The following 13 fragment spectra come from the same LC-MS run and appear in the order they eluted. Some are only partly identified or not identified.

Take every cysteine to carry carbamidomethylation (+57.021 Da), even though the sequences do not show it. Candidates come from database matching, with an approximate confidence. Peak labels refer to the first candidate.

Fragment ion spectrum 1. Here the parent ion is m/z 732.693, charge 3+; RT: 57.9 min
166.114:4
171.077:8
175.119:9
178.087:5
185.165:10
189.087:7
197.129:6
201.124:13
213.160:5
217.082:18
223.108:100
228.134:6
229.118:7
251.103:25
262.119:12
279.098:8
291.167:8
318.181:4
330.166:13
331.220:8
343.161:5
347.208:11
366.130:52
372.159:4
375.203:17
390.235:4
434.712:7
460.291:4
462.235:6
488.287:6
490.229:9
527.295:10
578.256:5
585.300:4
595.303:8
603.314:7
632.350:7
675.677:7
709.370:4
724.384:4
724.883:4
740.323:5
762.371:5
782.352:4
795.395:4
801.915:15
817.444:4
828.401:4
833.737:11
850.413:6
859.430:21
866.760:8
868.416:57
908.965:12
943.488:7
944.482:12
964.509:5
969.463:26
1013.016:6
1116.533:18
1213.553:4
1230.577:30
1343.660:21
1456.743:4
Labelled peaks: y3 +GSK = 291.167, y4 +V = 390.235, y5 +H = 527.295, y8 +PEN[Deamidated] = 868.416, y8 2+ = 434.712, y9 +T = 969.463, y10 +F = 1116.533, y11 +N = 1230.577, y12 +I = 1343.660, y13 +I = 1456.743, y16 2+ +GGF = 859.430, b2 +SY = 251.103, b3 +D = 366.130, b7 = 740.323, y8-H2O = 850.413, y11-NH3 = 1213.553, a2 = 223.108, int DL-CO = 201.124, int IN = 228.134, int DL = 229.118, int NF = 262.119, int YD = 279.098, int GFI = 318.181, int DLGG = 343.161, int INF = 375.203, int FIIN = 488.287, int PEN[Deamidated]HV = 578.256
Putative IDs:
1. SYDLGGFIINFTPEN[Deamidated]HVGSK [95%]
Chemical formula: C100H146N24O32
Calculated monoisotopic mass: 2195.0535 Da
From protein: ABC transporter permease (H16_A3293, Q0K6K4)
Protein's organism: Cupriavidus necator
Order not shown by the fragments: S1-Y2, G5-F7, P13-N15, G18-K20

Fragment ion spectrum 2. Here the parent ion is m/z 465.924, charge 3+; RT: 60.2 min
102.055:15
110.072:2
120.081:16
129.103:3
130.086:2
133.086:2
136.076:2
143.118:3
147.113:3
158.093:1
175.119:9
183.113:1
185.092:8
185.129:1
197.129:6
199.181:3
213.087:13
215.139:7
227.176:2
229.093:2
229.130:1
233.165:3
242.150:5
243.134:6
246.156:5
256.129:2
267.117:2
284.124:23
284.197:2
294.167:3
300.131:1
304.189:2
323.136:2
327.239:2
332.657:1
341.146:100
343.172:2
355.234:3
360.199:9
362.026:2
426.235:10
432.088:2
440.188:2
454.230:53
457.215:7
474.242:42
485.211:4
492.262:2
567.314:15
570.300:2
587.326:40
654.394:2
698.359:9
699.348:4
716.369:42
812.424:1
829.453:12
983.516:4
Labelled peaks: y1 +R = 175.119, y2 +A = 246.156, y3 +N = 360.199, y4 +N = 474.242, y5 +I = 587.326, y5 2+ = 294.167, y6 +E = 716.369, y7 +L = 829.453, b2 +[Delta:H(2)C(2)]-DA = 213.087, b3 +A = 284.124, b4 +G = 341.146, b5 +I = 454.230, b6 +L = 567.314, y1-NH3 = 158.093, y2-NH3 = 229.130, y3-NH3 = 343.172, y4-NH3 = 457.215, y5-NH3 = 570.300, y6-H2O = 698.359, y6-NH3 = 699.348, y7-NH3 = 812.424, b4-H2O = 323.136, a2 = 185.092, a3 = 256.129, a5 = 426.235, int IL-CO = 199.181, int LE-CO = 215.139, int IL = 227.176, int NN = 229.093, int AGI = 242.150, int LE = 243.134, int GIL = 284.197, int NNA = 300.131, int AGIL = 355.234, E immonium = 102.055
Putative IDs:
1. [Delta:H(2)C(2)]-DAAGILLEINNAR [90%]
Calculated monoisotopic mass: 1394.7518 Da
Order not shown by the fragments: D1-A2

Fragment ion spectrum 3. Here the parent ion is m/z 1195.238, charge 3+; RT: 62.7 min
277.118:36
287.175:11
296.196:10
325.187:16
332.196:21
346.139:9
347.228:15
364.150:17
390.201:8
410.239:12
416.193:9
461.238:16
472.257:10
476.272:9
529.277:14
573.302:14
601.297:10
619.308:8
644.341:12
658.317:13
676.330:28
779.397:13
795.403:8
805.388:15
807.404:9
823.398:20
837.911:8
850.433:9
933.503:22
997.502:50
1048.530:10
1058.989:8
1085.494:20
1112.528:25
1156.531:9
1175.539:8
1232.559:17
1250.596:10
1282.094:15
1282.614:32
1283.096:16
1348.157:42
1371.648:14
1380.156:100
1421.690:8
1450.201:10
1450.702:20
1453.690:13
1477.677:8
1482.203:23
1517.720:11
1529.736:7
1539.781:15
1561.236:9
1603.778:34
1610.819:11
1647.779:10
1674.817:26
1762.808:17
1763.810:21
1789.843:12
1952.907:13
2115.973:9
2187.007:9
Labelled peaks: y3 +SLK = 347.228, y4 +E = 476.272, y7 +GM[Oxidation]V = 779.397, y7 2+ = 390.201, y8 +A = 850.433, y9 +F = 997.502, y10 +N[Deamidated] = 1112.528, y15 = 1603.778, y16 +A = 1674.817, y16 2+ = 837.911, y17 +D = 1789.843, y18 +Y = 1952.907, y19 +Y = 2115.973, y20 +A = 2187.007, y21 2+ +Y = 1175.539, y22 2+ +N = 1232.559, y23 2+ +V = 1282.094, y25 2+ +PV = 1380.156, y26 2+ +F = 1453.690, y27 2+ +G = 1482.203, y28 2+ +A = 1517.720, y29 2+ +S = 1561.236, b3 +ALF = 332.196, b4 +E = 461.238, b6 +SA = 619.308, b7 +G = 676.330, b8 +F = 823.398, y9-CH4SO = 933.503, y10-CH4SO = 1048.530, y15-CH4SO = 1539.781, y16-CH4SO = 1610.819, y20-NH3 2+ = 1085.494, y25-CH4SO 2+ = 1348.157, y25-NH3 2+ = 1371.648, y26-CH4SO 2+ = 1421.690, y27-CH4SO 2+ = 1450.201, b6-H2O = 601.297, b7-H2O = 658.317, b8-H2O = 805.388, a8 = 795.403, int FE = 277.118, int PVV = 296.196, int FES-H2O = 346.139, int FES = 364.150, int PVVN = 410.239, int PVVNY = 573.302, int PVVNYA = 644.341, y27-CH4SO 2+ 13C = 1450.702
Putative IDs:
1. ALFESAGFPVVNYAYYDAPSHGLN[Deamidated]FAGM[Oxidation]VESLK isolated at M+2 [90%]
Chemical formula: C166H237N37O50S
Calculated monoisotopic mass: 3580.6861 Da
From protein: Aminotransferase (tyrB1, Q0KCH9)
Protein's organism: Cupriavidus necator
Order not shown by the fragments: A1-F3, P9-V10, P19-L23, G27-V29, S31-K33

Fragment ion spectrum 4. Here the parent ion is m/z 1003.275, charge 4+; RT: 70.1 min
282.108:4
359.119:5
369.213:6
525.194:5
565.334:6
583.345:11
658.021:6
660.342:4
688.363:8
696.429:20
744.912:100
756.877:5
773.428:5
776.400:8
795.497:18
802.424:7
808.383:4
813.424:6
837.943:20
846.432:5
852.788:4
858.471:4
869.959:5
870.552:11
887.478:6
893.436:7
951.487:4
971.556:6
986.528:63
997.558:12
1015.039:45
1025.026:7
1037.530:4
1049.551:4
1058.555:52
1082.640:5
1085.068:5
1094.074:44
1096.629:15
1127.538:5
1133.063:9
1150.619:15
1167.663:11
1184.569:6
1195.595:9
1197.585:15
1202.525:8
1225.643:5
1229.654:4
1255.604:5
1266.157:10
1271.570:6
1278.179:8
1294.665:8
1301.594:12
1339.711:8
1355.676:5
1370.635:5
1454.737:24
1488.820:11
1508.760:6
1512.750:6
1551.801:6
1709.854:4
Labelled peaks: y7 = 870.552, y13 = 1488.820, y13 2+ = 744.912, y14 2+ +D = 802.424, y15 2+ +A = 837.943, y16 2+ +V = 887.478, y18 2+ +PT = 986.528, y18 3+ = 658.021, y19 2+ +G = 1015.039, y20 2+ +S = 1058.555, y21 2+ +A = 1094.074, y22 2+ +I = 1150.619, y24 2+ +SA = 1229.654, y25 2+ +P = 1278.179, b4 = 369.213, b6 +TL = 583.345, b7 +I = 696.429, b8 +V = 795.497, b10 +SD = 997.558, b11 +V = 1096.629, b12 +A = 1167.663, b14 +GD = 1339.711, b15 +D = 1454.737, b16 +P = 1551.801, b18 +SA = 1709.854, y20-H2O 2+ = 1049.551, y21-H2O 2+ = 1085.068, b6-H2O = 565.334, int AGDD = 359.119
Putative IDs:
1. APVTTLIVSDVAGDDPSAIASGPTVADPSTFADALEILRR isolated at M+1 [98%]
Chemical formula: C175H286N46O61
Calculated monoisotopic mass: 4008.0692 Da
From protein: Dehydrogenase related to lactate dehydrogenases (ldhA, Q0KEE3)
Protein's organism: Cupriavidus necator
Order not shown by the fragments: A1-T4, T5-L6, S9-D10, G13-D14, S17-A18, P23-T24, P28-D33, A34-R40

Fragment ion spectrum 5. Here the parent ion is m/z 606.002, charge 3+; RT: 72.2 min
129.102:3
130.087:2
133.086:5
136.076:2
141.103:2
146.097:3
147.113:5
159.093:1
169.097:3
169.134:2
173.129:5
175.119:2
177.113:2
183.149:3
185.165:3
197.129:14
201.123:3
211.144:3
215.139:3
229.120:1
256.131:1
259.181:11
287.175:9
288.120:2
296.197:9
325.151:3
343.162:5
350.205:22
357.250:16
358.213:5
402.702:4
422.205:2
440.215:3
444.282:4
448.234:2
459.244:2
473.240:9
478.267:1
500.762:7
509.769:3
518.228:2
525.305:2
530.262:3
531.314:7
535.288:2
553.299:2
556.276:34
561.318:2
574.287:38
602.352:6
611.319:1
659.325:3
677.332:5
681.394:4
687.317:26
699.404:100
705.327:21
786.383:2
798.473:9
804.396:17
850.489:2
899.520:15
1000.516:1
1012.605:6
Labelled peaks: y1 +K = 147.113, y3 +PI = 357.250, y4 +S = 444.282, y5 +S = 531.314, y6 +A = 602.352, y7 +P = 699.404, y7 2+ = 350.205, y8 +V = 798.473, y9 +T = 899.520, y10 +I = 1012.605, b2 +[Delta:H(2)C(2)]-LF = 287.175, b3 +A = 358.213, b4 +D = 473.240, b5 +T = 574.287, b6 +M = 705.327, b7 +V = 804.396, y1-H2O = 129.102, y1-NH3 = 130.087, y7-H2O = 681.394, b5-H2O = 556.276, b6-H2O = 687.317, b7-H2O = 786.383, b9-H2O = 1000.516, a2 = 259.181, a6 = 677.332, int PA-CO = 141.103, int PA = 169.097, int VP-CO = 169.134, int TV-CO = 173.129, int PI-CO = 183.149, int VP = 197.129, int TV = 201.123, int PI = 211.144, int IT = 215.139, int PAS = 256.131, int ADT = 288.120, int PASS = 343.162, int PASSP = 440.215, int PASSPI = 553.299
Putative IDs:
1. [Delta:H(2)C(2)]-LFADTMVITVPASSPIK [85%]
Calculated monoisotopic mass: 1814.9852 Da
From protein: Probable extra-cytoplasmic solute receptor,putative component of transport system, tripartite tricarboxylate transport (TTT) family (H16_A3718, Q0K5E7)
Protein's organism: Cupriavidus necator
Order not shown by the fragments: L1-F2, P15-I16

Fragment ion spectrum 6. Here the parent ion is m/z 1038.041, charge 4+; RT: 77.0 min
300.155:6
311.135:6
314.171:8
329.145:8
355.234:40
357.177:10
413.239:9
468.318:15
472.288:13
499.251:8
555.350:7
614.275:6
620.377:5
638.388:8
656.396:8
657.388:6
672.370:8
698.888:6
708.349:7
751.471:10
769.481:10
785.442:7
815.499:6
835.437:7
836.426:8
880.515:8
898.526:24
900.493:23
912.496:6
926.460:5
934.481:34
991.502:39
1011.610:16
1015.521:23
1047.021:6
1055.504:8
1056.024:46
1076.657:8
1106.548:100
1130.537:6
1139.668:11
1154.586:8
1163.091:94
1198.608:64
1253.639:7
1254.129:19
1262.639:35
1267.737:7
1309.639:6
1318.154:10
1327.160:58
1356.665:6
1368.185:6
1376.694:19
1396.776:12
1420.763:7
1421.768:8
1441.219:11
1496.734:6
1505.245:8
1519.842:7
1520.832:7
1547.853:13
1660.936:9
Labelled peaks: y4 = 472.288, y7 +WIE = 900.493, y8 +D = 1015.521, y9 +N[Deamidated] = 1130.537, y11 2+ +RE = 708.349, y15 2+ = 934.481, y16 2+ +N = 991.502, y17 2+ +E = 1056.024, y18 2+ +T = 1106.548, y19 2+ +L = 1163.091, y20 2+ +A = 1198.608, y21 2+ +Q = 1262.639, y22 2+ +E = 1327.160, y23 2+ +V = 1376.694, y24 2+ +E = 1441.219, y25 2+ +Q = 1505.245, b3 +LLQ = 355.234, b4 +L = 468.318, b5 +S = 555.350, b6 +T = 656.396, b7 +L = 769.481, b8 +E = 898.526, b9 +L = 1011.610, b10 +Q = 1139.668, b11 +Q = 1267.737, b12 +E = 1396.776, y17-H2O 2+ = 1047.021, y19-NH3 2+ = 1154.586, y21-H2O 2+ = 1253.639, y21-NH3 2+ = 1254.129, y22-H2O 2+ = 1318.154, y23-NH3 2+ = 1368.185, y25-NH3 2+ = 1496.734, b6-H2O = 638.388, b7-H2O = 751.471, b8-H2O = 880.515, int EQA-H2O = 311.135, int EQA = 329.145, int QEV = 357.177, int ELQQ = 499.251
Putative IDs:
1. LLQLSTLELQQEVEQALTENPLLEREN[Deamidated]DWIESPLR isolated at M+1 [90%]
Chemical formula: C182H295N47O63
Calculated monoisotopic mass: 4147.1325 Da
From protein: RNA polymerase sigma-54 factor (rpoN, P28615)
Protein's organism: Cupriavidus necator
Order not shown by the fragments: L1-Q3, P21-E24, R25-E26, W29-E31, S32-R35

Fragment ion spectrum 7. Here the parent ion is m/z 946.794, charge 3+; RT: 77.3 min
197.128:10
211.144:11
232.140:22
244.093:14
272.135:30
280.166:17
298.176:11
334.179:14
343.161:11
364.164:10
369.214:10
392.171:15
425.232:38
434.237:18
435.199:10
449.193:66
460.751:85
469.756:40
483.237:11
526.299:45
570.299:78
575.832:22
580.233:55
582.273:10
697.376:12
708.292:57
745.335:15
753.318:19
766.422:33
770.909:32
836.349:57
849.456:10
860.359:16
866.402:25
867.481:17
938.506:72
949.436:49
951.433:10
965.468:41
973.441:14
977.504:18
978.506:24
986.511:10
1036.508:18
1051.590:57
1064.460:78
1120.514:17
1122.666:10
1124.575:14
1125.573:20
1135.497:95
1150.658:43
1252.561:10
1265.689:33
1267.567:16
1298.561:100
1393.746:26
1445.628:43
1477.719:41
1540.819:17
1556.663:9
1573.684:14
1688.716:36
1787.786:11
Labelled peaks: y2 +GR = 232.140, y3 +C = 392.171, y4 +G = 449.193, y5 +M = 580.233, y6 +Q = 708.292, y7 +Q = 836.349, y8 +L = 949.436, y9 +D = 1064.460, y10 +A = 1135.497, y11 +Y = 1298.561, y12 +F = 1445.628, y13 +Q = 1573.684, y14 +D = 1688.716, y15 +V = 1787.786, b2 +RN[Deamidated] = 272.135, b6 = 570.299, b7 2+ +P = 334.179, b8 +V = 766.422, b9 2+ +T = 434.237, b10 +A = 938.506, b10 2+ = 469.756, b11 +L = 1051.590, b11 2+ = 526.299, b12 +V = 1150.658, b12 2+ = 575.832, b13 +D = 1265.689, b14 +Q = 1393.746, b14 2+ = 697.376, b15 +F = 1540.819, b15 2+ = 770.909, y13-NH3 = 1556.663, b9-H2O = 849.456, b9-H2O 2+ = 425.232, b10-H2O 2+ = 460.751, a12 = 1122.666, int PV = 197.128, int LP = 211.144, int DQ = 244.093, int PVT-H2O = 280.166, int PVT = 298.176, int VDQ = 343.161, int PVTA = 369.214
Putative IDs:
1. RN[Deamidated]GAGLPVTALVDQFYADLQQMGCGR [98%]
Chemical formula: C121H192N36O39S2
Calculated monoisotopic mass: 2837.3589 Da
From protein: 3-Hydroxyisobutyrate dehydrogenase (H16_B1657, Q0K0N2)
Protein's organism: Cupriavidus necator
Order not shown by the fragments: R1-N2, G3-L6, G25-R26

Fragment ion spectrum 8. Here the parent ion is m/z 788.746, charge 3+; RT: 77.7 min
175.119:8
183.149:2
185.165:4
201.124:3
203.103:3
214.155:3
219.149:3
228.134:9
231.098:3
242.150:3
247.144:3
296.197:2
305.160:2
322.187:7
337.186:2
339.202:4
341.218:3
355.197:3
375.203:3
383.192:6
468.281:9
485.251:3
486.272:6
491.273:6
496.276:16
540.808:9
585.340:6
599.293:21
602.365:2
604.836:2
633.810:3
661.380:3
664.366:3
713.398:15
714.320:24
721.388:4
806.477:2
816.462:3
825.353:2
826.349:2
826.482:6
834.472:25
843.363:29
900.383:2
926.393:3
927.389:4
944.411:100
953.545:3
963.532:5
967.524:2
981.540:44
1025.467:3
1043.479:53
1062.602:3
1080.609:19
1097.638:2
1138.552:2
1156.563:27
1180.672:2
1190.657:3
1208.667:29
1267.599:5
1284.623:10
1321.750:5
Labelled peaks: y1 +R = 175.119, y2 +F = 322.187, y3 +Y = 485.251, y4 +N = 599.293, y5 +D = 714.320, y6 +E = 843.363, y7 +T = 944.411, y8 +V = 1043.479, y9 +L = 1156.563, y10 +Q = 1284.623, b4 = 383.192, b5 +I = 496.276, b7 +PA = 664.366, b8 +G = 721.388, b9 +L = 834.472, b10 +F = 981.540, b11 +V = 1080.609, b12 +Q = 1208.667, b13 +L = 1321.750, y2-NH3 = 305.160, y6-H2O = 825.353, y7-H2O = 926.393, y7-NH3 = 927.389, y8-H2O = 1025.467, y9-H2O = 1138.552, y10-NH3 = 1267.599, y10-H2O 2+ = 633.810, b9-H2O = 816.462, b10-H2O = 963.532, b11-H2O = 1062.602, b12-H2O = 1190.657, a2 = 201.124, a4 = 355.197, a5 = 468.281, a9 = 806.477, a10 = 953.545, a12 = 1180.672, int TE-CO = 203.103, int QL-CO = 214.155, int FV-CO = 219.149, int VQ = 228.134, int TE = 231.098, int QL = 242.150, int FV = 247.144, int IPAG = 339.202, int VQL = 341.218, int FVQ = 375.203, int PAGLF = 486.272, int PAGLFV = 585.340, y6-H2O 13C = 826.349
Putative IDs:
1. LN[Deamidated]GPIPAGLFVQLVTEDNYFR [60%]

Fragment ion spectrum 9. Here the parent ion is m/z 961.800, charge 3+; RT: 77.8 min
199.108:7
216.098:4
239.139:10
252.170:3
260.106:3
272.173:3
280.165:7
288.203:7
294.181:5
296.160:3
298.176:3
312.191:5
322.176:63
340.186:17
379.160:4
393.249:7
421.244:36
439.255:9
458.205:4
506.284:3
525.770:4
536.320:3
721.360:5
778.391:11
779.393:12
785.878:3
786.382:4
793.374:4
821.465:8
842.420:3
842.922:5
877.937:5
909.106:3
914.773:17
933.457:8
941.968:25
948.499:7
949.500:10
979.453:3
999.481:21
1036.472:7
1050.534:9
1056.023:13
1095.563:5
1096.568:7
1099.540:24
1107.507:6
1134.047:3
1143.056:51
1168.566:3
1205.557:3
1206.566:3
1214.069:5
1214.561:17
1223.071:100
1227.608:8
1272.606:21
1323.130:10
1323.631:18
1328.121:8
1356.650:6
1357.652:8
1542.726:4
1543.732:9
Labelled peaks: y4 = 536.320, y6 +RE = 821.465, y8 +ND = 1050.534, y8 2+ = 525.770, y11 2+ +YLD = 721.360, y12 2+ +E = 785.878, y13 2+ +L = 842.420, y14 2+ +A = 877.937, y15 2+ +Q = 941.968, y16 2+ +D = 999.481, y17 2+ +L = 1056.023, y18 2+ +S = 1099.540, y19 2+ +S = 1143.056, y20 2+ +C = 1223.071, y21 2+ +V = 1272.606, y22 2+ +T = 1323.130, y23 3+ +P = 914.773, b2 +[Formyl]-IP = 239.139, b3 +T = 340.186, b4 +V = 439.255, y15-NH3 2+ = 933.457, y19-H2O 2+ = 1134.047, y20-H2O 2+ = 1214.069, y20-NH3 2+ = 1214.561, b3-H2O = 322.176, b4-H2O = 421.244, a3 = 312.191, int PT = 199.108, int VC = 260.106, int PTV-H2O = 280.165, int PTV = 298.176, int PTVC = 458.205, y12 2+ 13C = 786.382, y13 2+ 13C = 842.922, y22 2+ 13C = 1323.631
Putative IDs:
1. [Formyl]-IPTVCSSLDQALEYLDNDREFLTR [90%]
Chemical formula: C124H195N33O44S
Calculated monoisotopic mass: 2882.3756 Da
From protein: Glutamine synthetase (glnA1, Q0K990)
Protein's organism: Cupriavidus necator
Order not shown by the fragments: Y14-D16, N17-D18, R19-E20, F21-R24

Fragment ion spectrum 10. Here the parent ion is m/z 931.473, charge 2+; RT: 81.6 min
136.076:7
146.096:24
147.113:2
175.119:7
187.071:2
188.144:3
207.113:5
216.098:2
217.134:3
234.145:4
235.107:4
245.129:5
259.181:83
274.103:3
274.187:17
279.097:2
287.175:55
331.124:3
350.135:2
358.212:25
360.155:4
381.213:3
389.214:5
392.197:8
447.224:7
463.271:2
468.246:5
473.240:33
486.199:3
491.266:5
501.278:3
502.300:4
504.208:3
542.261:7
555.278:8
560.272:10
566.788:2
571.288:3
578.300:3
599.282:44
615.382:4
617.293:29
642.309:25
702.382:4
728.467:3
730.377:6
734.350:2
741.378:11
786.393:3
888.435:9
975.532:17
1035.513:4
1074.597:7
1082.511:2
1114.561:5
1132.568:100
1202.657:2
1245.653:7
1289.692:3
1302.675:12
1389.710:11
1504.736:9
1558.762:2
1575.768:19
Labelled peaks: y1 +K = 147.113, y2 +S = 234.145, y3 +F = 381.213, y4 +S = 468.246, y5 +S = 555.278, y6 +S = 642.309, y7 +V = 741.378, y9 +FF = 1035.513, y10 +P = 1132.568, y10 2+ = 566.788, y11 +L = 1245.653, y12 +G = 1302.675, y13 +S = 1389.710, y14 +D = 1504.736, y15 +A = 1575.768, b2 +[Delta:H(2)C(2)]-LF = 287.175, b3 +A = 358.212, b4 +D = 473.240, b5 +S = 560.272, b6 +G = 617.293, b7 +L = 730.377, y10-H2O = 1114.561, b5-H2O = 542.261, b6-H2O = 599.282, a2 = 259.181, a7 = 702.382, int AD = 187.071, int SF-CO = 207.113, int PF-CO = 217.134, int SF = 235.107, int PF = 245.129, int ADS = 274.103, int ADSG = 331.124, int PFF = 392.197, int PFFV = 491.266, int PFFVS = 578.300
Putative IDs:
1. [Delta:H(2)C(2)]-LFADSGLPFFVSSSFSK [90%]
Calculated monoisotopic mass: 1860.9298 Da
From protein: Aminotransferase (tyrB1, Q0KCH9)
Protein's organism: Cupriavidus necator
Order not shown by the fragments: L1-F2

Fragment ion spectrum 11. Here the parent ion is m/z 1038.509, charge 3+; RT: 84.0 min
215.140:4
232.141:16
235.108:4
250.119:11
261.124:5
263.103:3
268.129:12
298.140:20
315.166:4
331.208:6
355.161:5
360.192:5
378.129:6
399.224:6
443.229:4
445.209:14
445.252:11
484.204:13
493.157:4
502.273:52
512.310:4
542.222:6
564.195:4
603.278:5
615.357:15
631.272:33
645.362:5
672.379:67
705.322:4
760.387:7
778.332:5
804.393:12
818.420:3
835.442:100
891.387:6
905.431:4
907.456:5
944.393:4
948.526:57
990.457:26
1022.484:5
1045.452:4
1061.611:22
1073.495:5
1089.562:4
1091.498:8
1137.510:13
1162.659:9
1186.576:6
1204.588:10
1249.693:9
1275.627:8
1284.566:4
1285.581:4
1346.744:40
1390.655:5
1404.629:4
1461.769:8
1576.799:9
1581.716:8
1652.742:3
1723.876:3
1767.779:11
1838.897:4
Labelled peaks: y2 +GR = 232.141, y3 +V = 331.208, y4 +N = 445.252, y5 +G = 502.273, y6 +I = 615.357, y7 +G = 672.379, y8 +Y = 835.442, y9 +I = 948.526, y10 +L = 1061.611, y11 +T = 1162.659, y12 +S = 1249.693, y13 +P = 1346.744, y14 +D = 1461.769, y15 +D = 1576.799, y16 +F = 1723.876, y17 +D = 1838.897, b4 = 355.161, b5 +E = 484.204, b6 +F = 631.272, b8 +PY = 891.387, b9 +V = 990.457, b10 +T = 1091.498, b11 +L = 1204.588, b12 +A = 1275.627, b13 +D = 1390.655, b15 +FD = 1652.742, b16 +D = 1767.779, y8-NH3 = 818.420, b10-H2O = 1073.495, b11-H2O = 1186.576, a6 = 603.278, int TL = 215.140, int DF-CO = 235.108, int PY = 261.124, int DF = 263.103, int PAE = 298.140, int PYV = 360.192, int DFD = 378.129, int PSTL = 399.224, int PAEF = 445.209, int DFDD = 493.157, int PSTLI = 512.310, int PYVTLA = 645.362, int PAEFPY = 705.322
Putative IDs:
1. N[Deamidated]APAEFPYVTLADFDDPSTLIYGIGNVGR [95%]
Chemical formula: C142H209N33O46
Calculated monoisotopic mass: 3112.5029 Da
From protein: Hydrogenase maturation protease (hoxW, Q79IP0)
Protein's organism: Cupriavidus necator
Order not shown by the fragments: N1-A4, P7-Y8, G28-R29

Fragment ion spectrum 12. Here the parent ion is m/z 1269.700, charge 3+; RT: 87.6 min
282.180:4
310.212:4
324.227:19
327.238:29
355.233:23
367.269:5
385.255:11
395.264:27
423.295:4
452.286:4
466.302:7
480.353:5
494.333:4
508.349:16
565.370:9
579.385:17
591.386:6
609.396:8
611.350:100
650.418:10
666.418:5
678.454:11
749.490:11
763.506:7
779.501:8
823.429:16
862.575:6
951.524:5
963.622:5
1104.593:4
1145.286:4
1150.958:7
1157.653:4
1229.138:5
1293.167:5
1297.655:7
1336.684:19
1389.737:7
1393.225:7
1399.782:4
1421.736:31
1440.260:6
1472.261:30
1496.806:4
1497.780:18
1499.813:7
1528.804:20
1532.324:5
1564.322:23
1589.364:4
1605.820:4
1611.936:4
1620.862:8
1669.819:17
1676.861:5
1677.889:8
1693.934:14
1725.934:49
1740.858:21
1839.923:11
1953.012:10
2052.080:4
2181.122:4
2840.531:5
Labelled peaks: y3 +PLR = 385.255, y5 +PE = 611.350, y7 +PD = 823.429, y8 +K = 951.524, y11 +AQM[Oxidation] = 1297.655, y13 +SI = 1497.780, y15 +GD = 1669.819, y16 +A = 1740.858, y17 +V = 1839.923, y18 +L = 1953.012, y19 +V = 2052.080, y20 +E = 2181.122, y22 2+ +YL = 1229.138, y23 2+ +Q = 1293.167, y24 2+ +S = 1336.684, y25 2+ +L = 1393.225, y26 2+ +G = 1421.736, y27 2+ +T = 1472.261, y28 2+ +L = 1528.804, y29 2+ +A = 1564.322, y30 2+ +L = 1620.862, y32 2+ +PL = 1725.934, b4 = 355.233, b5 +P = 452.286, b6 +L = 565.370, b7 +L = 678.454, b8 +A = 749.490, b9 +L = 862.575, b10 +T = 963.622, y15-CH4SO = 1605.820, y16-CH4SO = 1676.861, y26-CH4SO 2+ = 1389.737, y27-CH4SO 2+ = 1440.260, y28-CH4SO 2+ = 1496.806, y29-CH4SO 2+ = 1532.324, y32-CH4SO 2+ = 1693.934, b31-NH3 2+ = 1589.364, a4 = 327.238, int VPL = 310.212, int PLL = 324.227, int PLLA = 395.264, int VPLL = 423.295, int PLLAL = 508.349, int PLLALT = 609.396
Putative IDs:
1. ALAVPLLALTGLSQYLEVLVAGDSIAQM[Oxidation]KPDPEPLR isolated at M+2 [99%]
Chemical formula: C172H286N42O52S
Calculated monoisotopic mass: 3804.0747 Da
Order not shown by the fragments: A1-V4, Y15-L16, G22-D23, S24-I25, A26-M28, P30-D31, P32-E33, P34-R36

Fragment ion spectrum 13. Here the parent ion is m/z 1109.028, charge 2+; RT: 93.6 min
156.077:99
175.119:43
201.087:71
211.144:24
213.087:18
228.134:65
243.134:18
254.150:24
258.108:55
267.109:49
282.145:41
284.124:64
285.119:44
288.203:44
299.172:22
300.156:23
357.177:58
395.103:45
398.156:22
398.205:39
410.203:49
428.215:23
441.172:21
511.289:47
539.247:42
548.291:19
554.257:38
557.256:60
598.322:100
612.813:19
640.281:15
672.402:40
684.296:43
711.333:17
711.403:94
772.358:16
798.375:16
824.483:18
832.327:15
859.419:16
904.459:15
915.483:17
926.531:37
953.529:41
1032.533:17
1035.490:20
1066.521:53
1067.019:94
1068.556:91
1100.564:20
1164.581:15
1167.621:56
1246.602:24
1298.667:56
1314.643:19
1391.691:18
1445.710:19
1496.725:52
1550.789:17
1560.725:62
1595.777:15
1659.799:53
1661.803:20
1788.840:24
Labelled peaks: y1 +H = 156.077, y2 +E = 285.119, y3 +I = 398.205, y4 +L = 511.289, y5 +S = 598.322, y6 +L = 711.403, y7 +I = 824.483, y8 +E = 953.529, y9 +D = 1068.556, y10 +V = 1167.621, y11 +M = 1298.667, y12 +M[Oxidation] = 1445.710, y13 +D = 1560.725, y14 +V = 1659.799, y15 +E = 1788.840, b2 +EA = 201.087, b3 +V = 300.156, b4 +Q = 428.215, b5 +E = 557.256, y2-H2O = 267.109, y13-CH4SO = 1496.725, y18-NH3 2+ = 1035.490, b3-H2O = 282.145, b4-H2O = 410.203, b5-H2O = 539.247, int VQ = 228.134, int EI = 243.134, int QE = 258.108, int AVQ = 299.172, int VQE = 357.177
Putative IDs:
1. EAVQEVDM[Oxidation]MVDEILSLIEH isolated at M+1 [80%]
2. EAVQEVDMM[Oxidation]VDEILSLIEH isolated at M+1 [20%]
Same sequence; the site is what is uncertain.
From protein: Chromosome partition protein ParA (parA3, Q0K5B5)
Protein's organism: Cupriavidus necator

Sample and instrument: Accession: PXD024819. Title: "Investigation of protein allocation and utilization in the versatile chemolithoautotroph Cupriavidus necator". The sample originates from Cupriavidus necator H16. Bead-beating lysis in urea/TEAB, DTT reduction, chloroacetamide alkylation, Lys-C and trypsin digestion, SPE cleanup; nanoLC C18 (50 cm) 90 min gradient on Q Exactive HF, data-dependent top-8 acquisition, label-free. Conditions of this sample: strain: H16 (DSM 428); genome: GCA_000009285.2; material: whole cells; setting: chemostat steady state; medium: minimal medium, ammonium limitation (fructose carbon source); dilution rate: 0.25 per hour. The enzyme used for digestion was trypsin. Tandem mass spectra were obtained on Q Exactive HF by means of HCD fragmentation.